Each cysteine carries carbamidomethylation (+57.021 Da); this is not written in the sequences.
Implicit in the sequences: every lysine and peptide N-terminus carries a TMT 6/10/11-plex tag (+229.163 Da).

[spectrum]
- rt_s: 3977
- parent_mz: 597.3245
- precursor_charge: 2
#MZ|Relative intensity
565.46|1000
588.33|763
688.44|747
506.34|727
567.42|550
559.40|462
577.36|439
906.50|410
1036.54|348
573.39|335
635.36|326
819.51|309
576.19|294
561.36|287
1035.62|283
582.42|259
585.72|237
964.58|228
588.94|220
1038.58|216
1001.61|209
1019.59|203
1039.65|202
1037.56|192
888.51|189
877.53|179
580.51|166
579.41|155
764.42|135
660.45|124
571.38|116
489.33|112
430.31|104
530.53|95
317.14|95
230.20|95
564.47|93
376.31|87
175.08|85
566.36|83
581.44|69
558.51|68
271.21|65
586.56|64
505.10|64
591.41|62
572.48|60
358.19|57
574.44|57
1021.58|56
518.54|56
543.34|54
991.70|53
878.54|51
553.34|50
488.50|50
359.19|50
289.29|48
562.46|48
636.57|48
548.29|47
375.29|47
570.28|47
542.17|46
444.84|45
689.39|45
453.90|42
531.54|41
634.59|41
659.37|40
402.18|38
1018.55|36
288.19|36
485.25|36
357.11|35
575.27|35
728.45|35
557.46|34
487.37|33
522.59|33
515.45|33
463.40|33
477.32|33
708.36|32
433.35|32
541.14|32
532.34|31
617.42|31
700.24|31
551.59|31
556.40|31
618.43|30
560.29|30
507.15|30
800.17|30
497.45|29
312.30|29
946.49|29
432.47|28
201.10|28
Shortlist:
1. SLEEMSLR, probability 0.99
Theoretical neutral mass: 1192.6325 Da | Error: +1.7 ppm | From protein: Unconventional myosin-XVIIIa (MYO18A, Q92614) | Order not fixed by the main ion series: none
Annotation: 175.08: y1 | 271.21: y2-NH3 | 288.19: y2 | 289.29: a1 | 317.14: b1 | 375.29: y3 | 430.31: b2 | 489.33: y4-NH3 | 506.34: y4 | 507.15: y4 13C | 559.40: b3 | 560.29: b3 13C | 588.33: precursor-H2O++ | 617.42: y5-H2O | 635.36: y5 | 660.45: a4 | 688.44: b4 | 689.39: b4 13C | 764.42: y6 | 819.51: b5 | 877.53: y7 | 888.51: b6-H2O | 906.50: b6 | 1001.61: b7-H2O | 1019.59: b7

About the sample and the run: Sample: Homo sapiens. The sample was digested using trypsin. Precursors were fragmented using CID; instrument: Orbitrap Fusion Lumos. Fragment masses are of low resolution, good to about 0.5 m/z.